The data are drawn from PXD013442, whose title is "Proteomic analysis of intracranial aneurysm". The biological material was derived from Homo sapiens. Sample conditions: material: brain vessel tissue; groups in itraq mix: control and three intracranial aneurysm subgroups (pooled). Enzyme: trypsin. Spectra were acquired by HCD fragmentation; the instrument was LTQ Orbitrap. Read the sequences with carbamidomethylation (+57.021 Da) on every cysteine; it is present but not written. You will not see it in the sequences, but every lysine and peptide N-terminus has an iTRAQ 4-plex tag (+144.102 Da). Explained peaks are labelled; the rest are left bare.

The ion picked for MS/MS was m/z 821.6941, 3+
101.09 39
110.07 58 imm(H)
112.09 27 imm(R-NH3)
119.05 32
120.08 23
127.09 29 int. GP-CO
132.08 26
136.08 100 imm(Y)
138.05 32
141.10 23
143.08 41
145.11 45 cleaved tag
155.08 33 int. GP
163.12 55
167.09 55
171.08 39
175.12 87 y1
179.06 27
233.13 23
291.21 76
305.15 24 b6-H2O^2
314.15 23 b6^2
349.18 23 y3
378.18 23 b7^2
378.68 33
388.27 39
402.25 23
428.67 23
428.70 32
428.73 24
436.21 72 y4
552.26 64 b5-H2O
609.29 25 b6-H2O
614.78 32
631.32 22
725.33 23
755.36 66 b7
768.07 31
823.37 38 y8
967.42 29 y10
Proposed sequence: HGSGSGQSSSYGPYGSGSGWSSSR
Reliability: very likely, 90%
Could also be: n/a
Formula: C99[13C]3H147N32[15N]O39
Monoisotopic mass: 2462.0605 Da
Matched intensity: 50%
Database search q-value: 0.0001
Precursor neutral mass: 2462.060 Da
Residues whose order the peaks leave open: H1-G6, S8-Y14, G15-S16, G17-W20